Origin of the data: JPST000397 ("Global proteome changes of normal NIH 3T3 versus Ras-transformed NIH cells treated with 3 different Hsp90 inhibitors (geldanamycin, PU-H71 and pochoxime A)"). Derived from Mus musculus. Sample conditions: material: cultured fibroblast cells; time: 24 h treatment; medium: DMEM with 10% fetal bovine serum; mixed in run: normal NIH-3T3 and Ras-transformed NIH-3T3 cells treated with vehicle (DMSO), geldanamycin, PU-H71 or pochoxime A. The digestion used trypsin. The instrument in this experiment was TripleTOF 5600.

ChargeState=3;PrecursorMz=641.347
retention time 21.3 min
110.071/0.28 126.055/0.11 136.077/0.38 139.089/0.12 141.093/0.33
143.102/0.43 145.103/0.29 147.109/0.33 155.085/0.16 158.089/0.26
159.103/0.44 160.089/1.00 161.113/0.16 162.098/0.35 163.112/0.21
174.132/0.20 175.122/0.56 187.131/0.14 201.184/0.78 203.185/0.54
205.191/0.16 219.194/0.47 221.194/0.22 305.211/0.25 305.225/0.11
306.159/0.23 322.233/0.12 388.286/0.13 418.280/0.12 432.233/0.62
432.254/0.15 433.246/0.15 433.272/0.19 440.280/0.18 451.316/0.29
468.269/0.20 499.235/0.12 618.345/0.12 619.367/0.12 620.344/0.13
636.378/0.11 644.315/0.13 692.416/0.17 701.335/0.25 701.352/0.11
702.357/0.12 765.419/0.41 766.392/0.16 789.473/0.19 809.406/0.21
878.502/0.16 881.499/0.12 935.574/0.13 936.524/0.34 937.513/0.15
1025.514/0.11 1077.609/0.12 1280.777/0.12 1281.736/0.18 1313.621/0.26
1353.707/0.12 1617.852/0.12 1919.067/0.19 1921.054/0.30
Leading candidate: [iTRAQ8plex]-YTGYK[iTRAQ8plex]GPDAWR
Probability correct: 99%
Modified residues: an iTRAQ 8-plex tag on the N-terminus and an iTRAQ 8-plex tag on K5 | Matched intensity: 17% | Bond coverage: 6 of 10 | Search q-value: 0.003
Peaks accounted for:
m/z 432.233: y3
m/z 175.122: y1
m/z 136.077: Y immonium
m/z 701.335: y6
m/z 305.211: whole tag
m/z 468.269: b1
m/z 440.280: a1
m/z 644.315: y5
m/z 1353.707: y9